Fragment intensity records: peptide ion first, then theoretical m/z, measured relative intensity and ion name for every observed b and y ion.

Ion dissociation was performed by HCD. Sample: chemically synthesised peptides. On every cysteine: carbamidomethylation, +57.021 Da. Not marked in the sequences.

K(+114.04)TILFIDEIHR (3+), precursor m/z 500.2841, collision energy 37
{156.59, 2} y2 2+
{175.12, 30} y1
{213.13, 1} y3 2+
{277.66, 1} y4 2+
{312.18, 23} y2
{335.17, 5} y5 2+
{344.19, 5} b2
{391.71, 3} y6 2+
{425.26, 25} y3
{457.28, 15} b3
{465.25, 3} y7 2+
{521.79, 2} y8 2+
{554.30, 43} y4
{570.36, 19} b4
{669.33, 100} y5
{717.43, 16} b5
{782.42, 35} y6
{929.48, 26} y7
{1042.57, 11} y8
{1155.65, 2} y9
{1256.70, 1} y10

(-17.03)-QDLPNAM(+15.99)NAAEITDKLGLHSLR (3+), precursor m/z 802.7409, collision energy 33
{175.12, 58} y1
{375.24, 32} y3
{462.29, 29} y8 2+
{512.29, 43} y4
{551.25, 7} b5
{570.33, 20} y10 2+
{622.28, 30} b6
{625.38, 15} y5
{626.87, 22} y11 2+
{682.40, 100} y6
{691.39, 15} y12 2+
{726.91, 38} y13 2+
{762.43, 21} y14 2+
{795.48, 53} y7
{819.45, 38} y15 2+
{892.97, 24} y16 2+
{923.58, 28} y8
{928.49, 31} y17 2+
{985.51, 18} y18 2+
{1038.61, 18} y9
{1139.65, 51} y10
{1252.74, 23} y11
{1381.78, 17} y12
{1452.82, 16} y13

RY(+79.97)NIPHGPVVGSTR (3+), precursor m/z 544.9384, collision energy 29
{175.12, 6} y1
{314.14, 3} b4 2+
{358.21, 10} y7 2+
{362.66, 5} b5 2+
{363.20, 2} y3
{386.72, 5} y8 2+
{420.22, 20} y4
{431.19, 61} b6 2+
{455.25, 6} y9 2+
{459.70, 52} b7 2+
{503.78, 12} y10 2+
{508.23, 2} b8 2+
{514.18, 14} b3
{519.29, 22} y5
{557.76, 13} b9 2+
{607.30, 6} b10 2+
{618.36, 28} y6
{627.27, 79} b4
{635.81, 3} b11 2+
{679.32, 2} b12 2+
{715.41, 62} y7
{724.32, 9} b5
{772.43, 100} y8
{861.38, 14} b6
{909.49, 18} y9
{918.40, 10} b7
{1006.54, 2} y10

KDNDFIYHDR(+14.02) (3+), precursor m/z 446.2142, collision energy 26
{189.13, 22} y1
{221.11, 25} y3 2+
{244.13, 2} b2
{302.65, 38} y4 2+
{304.16, 19} y2
{359.19, 6} y5 2+
{432.72, 12} y6 2+
{441.22, 77} y3
{473.20, 21} b4
{490.24, 7} y7 2+
{547.26, 12} y8 2+
{604.28, 100} y4
{604.77, 41} y9 2+
{620.27, 32} b5
{717.37, 18} y5
{733.35, 24} b6
{864.44, 5} y6
{896.41, 5} b7
{979.46, 3} y7